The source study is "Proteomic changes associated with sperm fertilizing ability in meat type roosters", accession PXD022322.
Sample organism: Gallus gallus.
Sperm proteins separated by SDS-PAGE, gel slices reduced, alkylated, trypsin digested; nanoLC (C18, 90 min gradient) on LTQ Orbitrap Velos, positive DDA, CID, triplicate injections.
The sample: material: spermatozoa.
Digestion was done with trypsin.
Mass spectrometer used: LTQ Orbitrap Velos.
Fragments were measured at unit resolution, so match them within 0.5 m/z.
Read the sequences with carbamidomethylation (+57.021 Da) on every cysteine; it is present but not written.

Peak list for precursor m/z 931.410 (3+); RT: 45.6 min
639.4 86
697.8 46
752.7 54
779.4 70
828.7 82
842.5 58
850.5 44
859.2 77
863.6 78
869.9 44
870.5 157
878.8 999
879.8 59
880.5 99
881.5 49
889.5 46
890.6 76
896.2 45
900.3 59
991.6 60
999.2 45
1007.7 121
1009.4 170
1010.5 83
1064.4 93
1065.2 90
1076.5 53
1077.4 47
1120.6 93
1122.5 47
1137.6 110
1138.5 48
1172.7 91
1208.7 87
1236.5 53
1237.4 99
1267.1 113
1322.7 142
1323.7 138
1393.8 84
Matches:
  CCKTDNPAECYANAQEQLNQHIK 99%
PTMs: only the fixed ones
Elemental formula: C113H178N36O41S3
Calculated monoisotopic mass: 2791.2112 Da
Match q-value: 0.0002
From protein: Albumin (ALB, P19121)
Residues: 388-410
Organism: Gallus gallus
Precursor neutral mass: 2791.208 Da
Ion assignments:
* 639.4 = y5
* 779.4 = b6
* 828.7 = b14^2
* 880.5 = y7
* 881.5 = y7+i
* 991.6 = y8-18
* 1007.7 = y17^2
* 1064.4 = y18^2
* 1076.5 = b9
* 1120.6 = y9-17
* 1137.6 = y9
* 1138.5 = y9+i
* 1172.7 = y20^2
* 1208.7 = y10
* 1236.5 = b10
* 1267.1 = b21^2
* 1322.7 = y11
* 1393.8 = y12